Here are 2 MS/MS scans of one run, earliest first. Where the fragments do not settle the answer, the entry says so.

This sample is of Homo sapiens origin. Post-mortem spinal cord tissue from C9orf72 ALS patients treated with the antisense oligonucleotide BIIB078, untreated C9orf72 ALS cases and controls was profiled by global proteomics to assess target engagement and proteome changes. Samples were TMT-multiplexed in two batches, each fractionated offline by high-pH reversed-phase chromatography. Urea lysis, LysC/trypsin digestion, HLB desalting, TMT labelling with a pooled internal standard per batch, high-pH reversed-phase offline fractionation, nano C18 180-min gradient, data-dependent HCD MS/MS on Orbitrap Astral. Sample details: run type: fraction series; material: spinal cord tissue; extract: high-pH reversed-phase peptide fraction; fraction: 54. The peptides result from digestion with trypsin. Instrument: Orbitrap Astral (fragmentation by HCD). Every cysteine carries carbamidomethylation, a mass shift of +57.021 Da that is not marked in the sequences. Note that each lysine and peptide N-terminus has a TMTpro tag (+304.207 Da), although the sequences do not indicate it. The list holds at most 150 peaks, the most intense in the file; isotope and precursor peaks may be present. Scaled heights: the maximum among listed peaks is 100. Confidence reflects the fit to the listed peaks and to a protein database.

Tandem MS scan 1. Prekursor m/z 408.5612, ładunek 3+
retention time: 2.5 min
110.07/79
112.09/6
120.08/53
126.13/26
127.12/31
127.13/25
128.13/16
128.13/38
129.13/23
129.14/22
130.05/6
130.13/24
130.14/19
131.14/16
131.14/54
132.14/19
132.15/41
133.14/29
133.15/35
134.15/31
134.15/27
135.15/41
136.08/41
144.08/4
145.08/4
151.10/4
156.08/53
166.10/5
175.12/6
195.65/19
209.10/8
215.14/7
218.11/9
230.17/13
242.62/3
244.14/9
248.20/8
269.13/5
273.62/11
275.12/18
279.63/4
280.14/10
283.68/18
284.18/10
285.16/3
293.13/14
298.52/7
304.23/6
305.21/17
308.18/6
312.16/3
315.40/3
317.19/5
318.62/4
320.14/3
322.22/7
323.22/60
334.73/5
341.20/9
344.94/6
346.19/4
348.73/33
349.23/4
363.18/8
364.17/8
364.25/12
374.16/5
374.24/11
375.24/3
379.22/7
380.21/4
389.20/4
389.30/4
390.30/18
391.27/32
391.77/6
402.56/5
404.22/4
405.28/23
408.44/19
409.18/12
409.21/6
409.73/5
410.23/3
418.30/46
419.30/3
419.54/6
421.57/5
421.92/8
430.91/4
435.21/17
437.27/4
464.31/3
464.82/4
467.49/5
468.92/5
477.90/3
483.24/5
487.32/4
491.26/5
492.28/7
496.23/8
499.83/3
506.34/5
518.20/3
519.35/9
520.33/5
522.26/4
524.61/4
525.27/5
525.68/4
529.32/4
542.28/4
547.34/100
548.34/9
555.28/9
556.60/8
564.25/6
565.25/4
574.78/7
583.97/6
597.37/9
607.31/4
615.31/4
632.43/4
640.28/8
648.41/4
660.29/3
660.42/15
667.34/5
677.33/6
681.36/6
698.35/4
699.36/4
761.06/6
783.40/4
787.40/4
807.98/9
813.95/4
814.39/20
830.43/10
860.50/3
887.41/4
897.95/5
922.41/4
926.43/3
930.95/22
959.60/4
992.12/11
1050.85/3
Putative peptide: IELEAAHH
Assignment confidence: 99%
PTMs: only the fixed ones
Theoretical neutral mass: 1222.6631 Da
Share of listed intensity explained: 54%
Protein match: Nicotinamide phosphoribosyltransferase (NAMPT, P43490)
Labelled peaks:
  110.07 immonium H
  126.13 tag reporter
  127.12 tag reporter
  127.13 tag reporter
  128.13 tag reporter
  128.13 tag reporter
  129.13 tag reporter
  129.14 tag reporter
  130.13 tag reporter
  130.14 tag reporter
  131.14 tag reporter
  131.14 tag reporter
  132.14 tag reporter
  132.15 tag reporter
  133.14 tag reporter
  133.15 tag reporter
  134.15 tag reporter
  134.15 tag reporter
  135.15 tag reporter
  156.08 y1
  218.11 y4^2
  273.62 y5-H2O^2
  275.12 y2-H2O
  280.14 internal-AAH
  293.13 y2
  305.21 cleaved tag
  364.17 y3
  390.30 a1
  402.56 precursor-H2O^3
  409.18 internal-EAAH
  418.30 b1
  419.30 b1+i
  435.21 y4
  519.35 a2
  529.32 b2-H2O
  547.34 b2
  548.34 b2+i
  564.25 y5
  565.25 y5+i
  632.43 a3
  660.42 b3
  677.33 y6
  860.50 b5

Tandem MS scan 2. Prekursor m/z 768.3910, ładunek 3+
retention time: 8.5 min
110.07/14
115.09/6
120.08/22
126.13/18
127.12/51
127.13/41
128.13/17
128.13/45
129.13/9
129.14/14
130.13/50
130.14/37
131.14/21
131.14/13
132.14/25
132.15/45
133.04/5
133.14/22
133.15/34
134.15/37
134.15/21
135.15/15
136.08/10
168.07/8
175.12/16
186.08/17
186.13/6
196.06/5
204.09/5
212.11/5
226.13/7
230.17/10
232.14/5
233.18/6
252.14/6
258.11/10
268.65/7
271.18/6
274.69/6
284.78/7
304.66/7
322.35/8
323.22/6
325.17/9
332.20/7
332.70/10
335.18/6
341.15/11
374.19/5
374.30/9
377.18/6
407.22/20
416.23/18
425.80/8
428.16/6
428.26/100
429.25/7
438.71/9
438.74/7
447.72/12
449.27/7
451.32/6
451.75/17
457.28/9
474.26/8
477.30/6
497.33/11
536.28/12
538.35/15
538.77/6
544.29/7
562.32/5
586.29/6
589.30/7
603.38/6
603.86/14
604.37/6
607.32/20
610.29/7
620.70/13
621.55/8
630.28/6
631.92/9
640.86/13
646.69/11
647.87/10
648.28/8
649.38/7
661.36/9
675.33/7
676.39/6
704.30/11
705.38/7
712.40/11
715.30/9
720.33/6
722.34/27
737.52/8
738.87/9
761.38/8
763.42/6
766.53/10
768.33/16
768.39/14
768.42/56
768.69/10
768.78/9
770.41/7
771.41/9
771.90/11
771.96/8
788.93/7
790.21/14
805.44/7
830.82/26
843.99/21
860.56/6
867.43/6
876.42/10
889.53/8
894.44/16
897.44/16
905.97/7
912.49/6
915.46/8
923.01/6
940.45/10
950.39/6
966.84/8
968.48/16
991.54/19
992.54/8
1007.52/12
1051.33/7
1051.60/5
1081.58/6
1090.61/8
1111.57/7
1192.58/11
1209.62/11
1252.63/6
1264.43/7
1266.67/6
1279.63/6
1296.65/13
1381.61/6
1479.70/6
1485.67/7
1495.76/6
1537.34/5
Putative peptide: ACADATLSQITN[Ammonia-loss]NIDPVGR
Assignment confidence: 65%
Next best: ACADATLSQITNN[Ammonia-loss]IDPVGR (prob. 5%)
The fragments leave the site open.
Labelled peaks, assuming the first:
  126.13 tag reporter
  127.12 tag reporter
  127.13 tag reporter
  128.13 tag reporter
  128.13 tag reporter
  129.13 tag reporter
  129.14 tag reporter
  130.13 tag reporter
  130.14 tag reporter
  131.14 tag reporter
  131.14 tag reporter
  132.14 tag reporter
  132.15 tag reporter
  133.04 immonium C(cam)
  133.14 tag reporter
  133.15 tag reporter
  134.15 tag reporter
  134.15 tag reporter
  135.15 tag reporter
  175.12 y1
  232.14 y2
  258.11 internal-ADA
  428.26 y4
  536.28 b2
  589.30 b3-H2O
  607.32 b3
  705.38 y13^2
  722.34 b4
  768.39 precursor^3
  770.41 y7
  867.43 y8
  876.42 b6-H2O
  894.44 b6
  968.48 y9
  1007.52 b7
  1081.58 y10
  1192.58 y11-NH3
  1209.62 y11
  1279.63 y12-NH3
  1296.65 y12